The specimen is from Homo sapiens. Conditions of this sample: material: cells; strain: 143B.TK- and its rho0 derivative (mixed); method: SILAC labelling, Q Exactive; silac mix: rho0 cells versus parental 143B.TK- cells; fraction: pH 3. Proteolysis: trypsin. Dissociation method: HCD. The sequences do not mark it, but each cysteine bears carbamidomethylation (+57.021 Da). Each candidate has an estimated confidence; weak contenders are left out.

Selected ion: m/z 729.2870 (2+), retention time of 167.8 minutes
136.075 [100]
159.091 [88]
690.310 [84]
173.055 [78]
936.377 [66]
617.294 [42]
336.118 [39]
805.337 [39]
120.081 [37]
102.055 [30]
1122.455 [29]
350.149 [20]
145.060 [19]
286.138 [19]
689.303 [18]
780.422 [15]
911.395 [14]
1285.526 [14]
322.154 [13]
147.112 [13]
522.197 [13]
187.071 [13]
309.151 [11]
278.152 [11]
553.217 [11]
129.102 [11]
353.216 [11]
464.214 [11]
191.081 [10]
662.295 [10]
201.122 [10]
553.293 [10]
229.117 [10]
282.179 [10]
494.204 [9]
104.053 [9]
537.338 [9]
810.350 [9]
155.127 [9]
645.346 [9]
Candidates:
#1 [Carbamyl]-EYWMDPEGEMK | 0.99
PTMs: carbamylation on the N-terminus; Bond coverage: 8 of 10; Protein: Activated RNA polymerase II transcriptional coactivator p15 (SUB1, P53999); Residues: 87-97; Species: Homo sapiens; Neutral mass: 1456.559 Da; Order taken from the database: P6-E7, G8-E9
Assignments:
ion	m/z
E immonium	102.055
M immonium	104.053
y1-H2O	129.102
Y immonium	136.075
a1	145.060
y1	147.112
W immonium	159.091
b1	173.055
internal EG	187.071
y2	278.152
internal YW-CO	322.154
b2	336.118
internal YW	350.149
y4	464.214
a3	494.204
b3	522.197
y9-NH3++	553.217
y6	690.310
y7	805.337
y8	936.377
y9	1122.455
y10	1285.526